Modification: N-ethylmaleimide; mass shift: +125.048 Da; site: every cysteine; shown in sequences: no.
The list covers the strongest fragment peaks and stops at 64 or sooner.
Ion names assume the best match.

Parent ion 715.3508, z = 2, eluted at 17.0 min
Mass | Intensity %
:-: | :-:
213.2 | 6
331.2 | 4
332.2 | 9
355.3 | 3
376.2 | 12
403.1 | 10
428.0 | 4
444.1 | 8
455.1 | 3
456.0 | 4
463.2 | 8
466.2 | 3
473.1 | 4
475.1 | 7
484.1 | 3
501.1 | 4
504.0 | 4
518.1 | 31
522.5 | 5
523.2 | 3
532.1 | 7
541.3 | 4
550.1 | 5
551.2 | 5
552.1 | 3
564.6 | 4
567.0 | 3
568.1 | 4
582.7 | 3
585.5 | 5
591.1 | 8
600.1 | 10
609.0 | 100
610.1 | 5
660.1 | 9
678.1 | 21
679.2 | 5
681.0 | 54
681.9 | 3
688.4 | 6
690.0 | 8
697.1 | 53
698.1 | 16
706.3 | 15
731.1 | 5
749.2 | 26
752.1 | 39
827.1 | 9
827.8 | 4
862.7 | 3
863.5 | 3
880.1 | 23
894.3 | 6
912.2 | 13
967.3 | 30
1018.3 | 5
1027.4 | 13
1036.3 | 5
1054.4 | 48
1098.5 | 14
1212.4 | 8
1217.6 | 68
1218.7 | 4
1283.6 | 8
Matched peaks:
332.2 → y(3)
403.1 → y(4)
518.1 → y(5)
681.0 → y(6)
752.1 → y(7)
880.1 → y(8)
967.3 → y(9)
484.1 → y(9)²⁺
1054.4 → y(10)
1217.6 → y(11)
609.0 → y(11)²⁺
213.2 → b(2)
376.2 → b(3)
463.2 → b(4)
550.1 → b(5)
678.1 → b(6)
749.2 → b(7)
912.2 → b(8)
1027.4 → b(9)
1098.5 → b(10)
1212.4 → b(11)
1283.6 → b(12)
501.1 → y(5)-NH3
1036.3 → y(10)-H2O
600.1 → y(11)-H2O²⁺
532.1 → b(5)-H2O
660.1 → b(6)-H2O
731.1 → b(7)-H2O
894.3 → b(8)-H2O
706.3 → precursor-H2O²⁺
679.2 → b(6)+i
681.9 → y(6)+i
1218.7 → y(11)+i
Peptide matches:
- VIYSSQAYDANAK, 0.99
Mods: none
Calculated monoisotopic mass: 1428.6885 Da
Share of listed intensity explained: 75%
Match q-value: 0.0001
Measured neutral mass: 1428.687 Da

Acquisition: The enzyme used for digestion was trypsin. The instrument in this experiment was Orbitrap Fusion Lumos; ions were fragmented by CID. Low-resolution MS/MS; allow 0.5 m/z on fragment masses.